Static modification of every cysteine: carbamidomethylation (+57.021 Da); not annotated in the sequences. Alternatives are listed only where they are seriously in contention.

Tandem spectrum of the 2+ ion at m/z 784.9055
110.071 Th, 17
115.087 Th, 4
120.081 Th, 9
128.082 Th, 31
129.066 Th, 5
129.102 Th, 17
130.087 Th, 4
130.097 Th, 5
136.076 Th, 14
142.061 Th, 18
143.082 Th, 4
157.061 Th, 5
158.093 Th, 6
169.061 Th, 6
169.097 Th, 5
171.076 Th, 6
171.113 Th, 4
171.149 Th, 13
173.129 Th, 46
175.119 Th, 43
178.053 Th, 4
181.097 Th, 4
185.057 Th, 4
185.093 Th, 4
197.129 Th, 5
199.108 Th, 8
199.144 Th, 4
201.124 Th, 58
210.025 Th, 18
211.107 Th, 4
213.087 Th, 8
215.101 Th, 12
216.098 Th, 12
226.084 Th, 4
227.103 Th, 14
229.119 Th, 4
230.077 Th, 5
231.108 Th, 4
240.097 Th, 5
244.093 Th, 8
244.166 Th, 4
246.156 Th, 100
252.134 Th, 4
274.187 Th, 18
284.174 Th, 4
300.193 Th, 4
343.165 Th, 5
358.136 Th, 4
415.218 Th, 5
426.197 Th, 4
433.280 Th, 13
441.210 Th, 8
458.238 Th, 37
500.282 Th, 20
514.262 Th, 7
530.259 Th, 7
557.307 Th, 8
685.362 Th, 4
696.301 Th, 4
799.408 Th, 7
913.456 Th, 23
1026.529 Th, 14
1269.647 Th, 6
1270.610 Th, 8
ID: SLVDQLNNQVPDAR
Match confidence: 99%
Modified residues: none; Backbone bonds with an ion: 11 of 13; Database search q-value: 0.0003; Organism: Glycine max; Order not shown by the fragments: S1-L2, P11-D12
Peaks accounted for: 158.093 (y1-NH3), 173.129 (a2), 175.119 (y1), 185.093 (internal-PD-CO), 197.129 (internal-VP), 201.124 (b2), 213.087 (internal-PD), 215.101 (internal-VD), 216.098 (internal-DQ-CO), 244.093 (internal-DQ), 246.156 (y2), 300.193 (b3), 343.165 (internal-VDQ), 415.218 (b4), 441.210 (y4-NH3), 458.238 (y4), 557.307 (y5), 685.362 (y6), 799.408 (y7), 913.456 (y8), 1026.529 (y9)

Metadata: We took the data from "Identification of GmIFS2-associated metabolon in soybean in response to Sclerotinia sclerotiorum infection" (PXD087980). Material from Glycine max was analysed. Stem protein extract; anti-GFP magnetic bead co-IP; on-bead trypsin digestion; HLB cleanup; Easy-nLC 1000 C18 nano-LC, 150 min gradient; Q Exactive top-10 DDA, m/z 300–2000. The sample: strain: Williams 82; material: stem; genotype: GmIFS2-YFP transgenic; treatment: Sclerotinia sclerotiorum infection; extract: anti-GFP co-immunoprecipitation. The protein sample was treated with trypsin for digestion. Instrument of acquisition: Q Exactive.